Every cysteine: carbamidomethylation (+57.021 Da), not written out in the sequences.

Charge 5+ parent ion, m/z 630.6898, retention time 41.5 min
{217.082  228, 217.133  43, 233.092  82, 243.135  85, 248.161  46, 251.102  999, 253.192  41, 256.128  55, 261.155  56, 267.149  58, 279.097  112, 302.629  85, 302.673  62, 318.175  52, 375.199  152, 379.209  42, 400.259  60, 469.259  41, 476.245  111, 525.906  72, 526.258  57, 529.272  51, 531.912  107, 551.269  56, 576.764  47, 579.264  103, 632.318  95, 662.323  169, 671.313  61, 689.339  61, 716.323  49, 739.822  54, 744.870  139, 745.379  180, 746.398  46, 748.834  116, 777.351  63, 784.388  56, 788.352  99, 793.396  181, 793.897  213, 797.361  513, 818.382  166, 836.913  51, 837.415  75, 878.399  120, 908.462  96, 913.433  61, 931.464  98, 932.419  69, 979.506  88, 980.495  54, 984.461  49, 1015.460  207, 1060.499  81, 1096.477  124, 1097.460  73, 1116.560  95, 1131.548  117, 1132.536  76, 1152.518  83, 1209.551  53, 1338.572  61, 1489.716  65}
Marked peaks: 261.155 is y3 +GGK, 318.175 is y4 +G, 375.199 is y5 +G, 476.245 is y6 +T, 662.323 is y7 +W, 777.351 is y8 +D, 878.399 is y9 +T, 1015.460 is y10 +H, 1152.518 is y11 +H, 576.764 is y11^2+, 748.834 is y14^2+ +GTW, 797.361 is y15^2+ +P, 531.912 is y15^3+, 279.097 is b2 +DY, 1096.477 is b9, 1209.551 is b10 +L, 739.822 is y14-H2O^2+, 788.352 is y15-H2O^2+, 818.382 is b14-H2O^2+, 251.102 is a2, 243.135 is EL internal, 256.128 is PGT internal, 379.209 is GAHL internal, 579.264 is PGTWH internal, 716.323 is PGTWHH internal
Leading candidate: DYFGAHLYELEAFPGTWHHTDWTGGGGK
Confidence in the match: 99%
Also possible: none in contention
Modifications: none
Formula: C147H193N37O42
Precursor error: +0.7 ppm
Matched intensity: 54%
Bond coverage: 14 of 27
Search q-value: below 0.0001
Protein: 6-phosphogluconate dehydrogenase, decarboxylating (EmuJ_000846400, A0A068Y8L0)
Neutral mass: 3148.413 Da
Residues whose order the peaks leave open: D1-Y2, F3-E9, E11-F13, G15-W17, G26-K28
Further peaks fit a co-eluting peptide: SESPPFQHAYLYFFR [z=3] - 217.082 is b2, 632.318 is y4, 908.462 is y6, 979.506 is y7, 1116.560 is y8

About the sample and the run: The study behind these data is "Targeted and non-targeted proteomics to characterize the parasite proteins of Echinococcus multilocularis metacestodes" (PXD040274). Source organism: Echinococcus multilocularis. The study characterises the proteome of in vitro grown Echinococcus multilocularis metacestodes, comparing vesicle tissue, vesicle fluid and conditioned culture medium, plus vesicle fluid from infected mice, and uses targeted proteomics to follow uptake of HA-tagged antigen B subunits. Conditions of this sample: material: metacestode vesicle tissue; method: nanoLC C18, Q Exactive, data-dependent label-free. Proteins were proteolysed with trypsin. Ions fragmented via HCD.